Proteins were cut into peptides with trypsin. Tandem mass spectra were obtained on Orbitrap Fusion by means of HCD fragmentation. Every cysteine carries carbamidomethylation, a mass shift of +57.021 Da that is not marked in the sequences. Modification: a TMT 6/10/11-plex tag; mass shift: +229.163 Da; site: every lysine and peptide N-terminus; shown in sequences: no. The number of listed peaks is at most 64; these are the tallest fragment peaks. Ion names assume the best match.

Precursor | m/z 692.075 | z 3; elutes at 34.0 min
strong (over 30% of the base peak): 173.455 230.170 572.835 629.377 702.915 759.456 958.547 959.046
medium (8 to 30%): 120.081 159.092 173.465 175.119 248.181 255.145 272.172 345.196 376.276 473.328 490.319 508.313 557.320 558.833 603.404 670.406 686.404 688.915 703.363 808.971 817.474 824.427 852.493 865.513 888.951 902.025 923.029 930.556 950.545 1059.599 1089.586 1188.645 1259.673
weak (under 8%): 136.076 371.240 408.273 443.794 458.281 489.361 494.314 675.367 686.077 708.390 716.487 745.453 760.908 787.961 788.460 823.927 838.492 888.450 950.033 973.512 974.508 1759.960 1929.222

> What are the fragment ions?
175.119 y1; 272.172 y2; 371.240 y3; 557.320 y4; 670.406 y5; 817.474 y6; 930.556 y7; 1059.599 y8; 1188.645 y9; 1259.673 y10; 808.971 y11++; 865.513 y12++; 345.196 b1; 458.281 b2; 408.273 b3++; 443.794 b4++; 508.313 b5++; 572.835 b6++; 629.377 b7++; 702.915 b8++; 759.456 b9++; 852.493 b10++; 902.025 b11++; 950.545 b12++; 255.145 y2-NH3; 686.077 precursor-H2O+++; 686.404 precursor-NH3+++; 120.081 F immonium; 159.092 W immonium; 230.170 whole tag

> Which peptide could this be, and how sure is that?
DIKAEELFLWVPR 99%

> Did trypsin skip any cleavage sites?
The count is 1, after K3.